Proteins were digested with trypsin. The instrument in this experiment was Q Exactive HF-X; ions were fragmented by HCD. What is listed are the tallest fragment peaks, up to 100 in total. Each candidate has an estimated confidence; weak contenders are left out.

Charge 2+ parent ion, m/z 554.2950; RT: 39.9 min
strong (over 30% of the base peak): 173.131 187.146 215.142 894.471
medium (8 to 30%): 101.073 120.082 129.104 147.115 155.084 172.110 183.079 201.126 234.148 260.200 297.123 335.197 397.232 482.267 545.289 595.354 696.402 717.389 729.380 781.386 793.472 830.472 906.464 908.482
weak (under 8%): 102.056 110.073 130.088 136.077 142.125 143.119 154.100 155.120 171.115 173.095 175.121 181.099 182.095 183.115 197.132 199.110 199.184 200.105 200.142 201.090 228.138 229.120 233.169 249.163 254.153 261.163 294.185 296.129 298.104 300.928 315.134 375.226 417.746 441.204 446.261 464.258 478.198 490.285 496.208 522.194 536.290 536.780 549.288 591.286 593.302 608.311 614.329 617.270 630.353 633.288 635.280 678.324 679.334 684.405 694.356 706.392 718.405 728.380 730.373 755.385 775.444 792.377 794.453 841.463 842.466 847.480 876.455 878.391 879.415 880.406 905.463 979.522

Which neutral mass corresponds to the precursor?
Neutral mass: 1106.575 Da; formula: (m/z − 1.00728) × 2.

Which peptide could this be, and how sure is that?
QADPTLFTSK
Estimated probability: 99%

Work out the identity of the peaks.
[(147.115, "y1"), (234.148, "y2"), (335.197, "y3"), (482.267, "y4"), (595.354, "y5"), (696.402, "y6"), (397.232, "y7++"), (908.482, "y8"), (979.522, "y9"), (200.105, "b2"), (315.134, "b3"), (129.104, "y1-H2O"), (130.088, "y1-NH3"), (464.258, "y4-H2O"), (775.444, "y7-H2O"), (182.095, "b2-H2O"), (183.079, "b2-NH3"), (297.123, "b3-H2O"), (298.104, "b3-NH3"), (496.208, "b5-NH3"), (608.311, "b6-H2O"), (755.385, "b7-H2O"), (101.073, "a1"), (172.110, "a2"), (545.289, "precursor-H2O++"), (120.082, "imm(F)")]